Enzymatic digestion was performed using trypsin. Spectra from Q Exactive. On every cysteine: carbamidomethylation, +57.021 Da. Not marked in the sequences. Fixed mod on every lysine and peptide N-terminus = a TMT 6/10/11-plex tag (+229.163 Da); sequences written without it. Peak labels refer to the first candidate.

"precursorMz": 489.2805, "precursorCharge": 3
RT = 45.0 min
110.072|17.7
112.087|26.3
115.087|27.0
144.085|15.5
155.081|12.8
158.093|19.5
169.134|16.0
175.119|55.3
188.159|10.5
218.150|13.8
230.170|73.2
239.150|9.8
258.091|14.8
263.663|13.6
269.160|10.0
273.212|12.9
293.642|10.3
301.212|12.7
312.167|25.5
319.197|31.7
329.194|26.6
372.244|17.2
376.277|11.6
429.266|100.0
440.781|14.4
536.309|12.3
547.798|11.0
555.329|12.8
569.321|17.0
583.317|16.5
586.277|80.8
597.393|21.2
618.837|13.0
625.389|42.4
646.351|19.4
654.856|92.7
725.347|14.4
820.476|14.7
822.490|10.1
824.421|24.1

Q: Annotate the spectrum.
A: y1 = 175.119; y3 = 329.194; y5 = 586.277; y5++ = 293.642; y10++ = 547.798; y11++ = 583.317; b2 = 372.244; b3 = 429.266; b5 = 625.389; b7++ = 440.781; b9++ = 569.321; y1-NH3 = 158.093; y3-NH3 = 312.167; y6-NH3 = 725.347; y7-NH3 = 824.421; a1 = 273.212; a5 = 597.393; int. GP = 155.081; int. PC = 258.091; imm. R-NH3 = 112.087; intact tag = 230.170

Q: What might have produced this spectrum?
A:
  AAGPVVRPCPGR, 99%